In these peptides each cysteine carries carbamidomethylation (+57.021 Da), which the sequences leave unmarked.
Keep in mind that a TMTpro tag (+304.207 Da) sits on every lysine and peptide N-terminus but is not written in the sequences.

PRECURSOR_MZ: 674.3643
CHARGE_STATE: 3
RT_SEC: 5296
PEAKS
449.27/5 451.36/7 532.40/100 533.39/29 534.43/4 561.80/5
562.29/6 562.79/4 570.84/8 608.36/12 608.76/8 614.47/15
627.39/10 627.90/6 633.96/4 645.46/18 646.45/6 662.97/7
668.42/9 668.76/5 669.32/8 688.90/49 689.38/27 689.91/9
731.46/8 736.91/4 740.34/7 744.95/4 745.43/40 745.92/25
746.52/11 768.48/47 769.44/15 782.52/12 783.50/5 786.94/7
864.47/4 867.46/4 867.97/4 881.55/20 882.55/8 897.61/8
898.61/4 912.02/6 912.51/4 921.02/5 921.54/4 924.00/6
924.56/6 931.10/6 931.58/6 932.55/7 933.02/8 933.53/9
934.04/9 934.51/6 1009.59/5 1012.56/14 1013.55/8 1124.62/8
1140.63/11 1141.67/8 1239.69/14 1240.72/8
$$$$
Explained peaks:
ion	m/z
y4	532.40
b10++	688.90
b5	768.48
b11++	745.43
y4 isotope	533.39
b6	881.55
y5	645.46
b5 isotope	769.44
y8	1012.56
b9	1239.69
y6	782.52
y9	1140.63
y10++	627.39
y9 isotope	1141.67
b8	1124.62
y8 isotope	1013.55
b6 isotope	882.55
y7	897.61
b9 isotope	1240.72
y9++	570.84
b14++	924.00
y5 isotope	646.45
y6 isotope	783.50
y7++	449.27
b7	1009.59
b13++	867.46
y7 isotope	898.61
Shortlist:
1. SYGGVIQDDHIPFLR - 99%
PTMs: only the fixed ones
Molecular formula: C86[13C]7H142N22[15N]2O26
Intensity explained: 62%
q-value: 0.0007
From protein: Glutaminyl-peptide cyclotransferase (QPCT, G7N9U7)
Location: 298-312
Taxon: Macaca mulatta
Order not fixed by the main ion series: S1-V5, P12-F13

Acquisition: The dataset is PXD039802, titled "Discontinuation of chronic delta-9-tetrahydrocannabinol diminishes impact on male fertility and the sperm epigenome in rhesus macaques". Taxonomy: Macaca mulatta. Recorded for this sample: run type: fraction series; material: seminal fluid; mixed conditions: pre-THC, moderate THC, heavy THC and post-discontinuation samples plus pooled reference. Protease: trypsin. For these measurements the instrument was Orbitrap Fusion. MS2 resolution: low (0.5 m/z tolerance).